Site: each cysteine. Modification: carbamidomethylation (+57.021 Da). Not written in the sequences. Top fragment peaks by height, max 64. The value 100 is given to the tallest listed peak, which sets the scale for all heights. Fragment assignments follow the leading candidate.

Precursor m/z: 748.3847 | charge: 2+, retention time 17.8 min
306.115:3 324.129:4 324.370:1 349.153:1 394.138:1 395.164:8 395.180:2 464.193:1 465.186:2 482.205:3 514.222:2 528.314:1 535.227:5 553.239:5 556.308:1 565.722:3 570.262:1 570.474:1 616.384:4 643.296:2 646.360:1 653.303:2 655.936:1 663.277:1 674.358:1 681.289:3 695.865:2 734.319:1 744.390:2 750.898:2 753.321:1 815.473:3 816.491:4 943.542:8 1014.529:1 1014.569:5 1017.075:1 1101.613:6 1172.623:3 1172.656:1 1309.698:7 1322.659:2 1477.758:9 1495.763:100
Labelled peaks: 306.115 (b3-H2O+), 324.129 (b3+), 395.164 (b4+), 464.193 (b5-H2O+), 482.205 (b5+), 535.227 (b6-H2O+), 553.239 (b6+), 616.384 (y5+), 646.360 (y12-H2O++), 653.303 (a7+), 663.277 (b7-H2O+), 681.289 (b7+), 734.319 (b8-H2O+), 815.473 (y7+), 943.542 (y8+), 1014.569 (y9+), 1101.613 (y10+), 1172.623 (y11+), 1309.698 (y12+), 1495.763 (precursor+)
Suggested sequence: ADHASAQAQSQLIR [almost certain, 99%]
PTMs: none
Elemental formula: C61H102N22O22
Calculated monoisotopic mass: 1494.7539 Da
Share of listed intensity explained: 80%
Neutral mass: 1494.755 Da
Stretches of unproven order: A1-D2, A8-Q9, S10-R14

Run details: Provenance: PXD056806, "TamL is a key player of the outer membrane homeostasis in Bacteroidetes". The sample was sourced from Flavobacterium johnsoniae. Recorded for this sample: medium: CYE medium. Protease for the digest: trypsin. The instrument used was timsTOF Pro.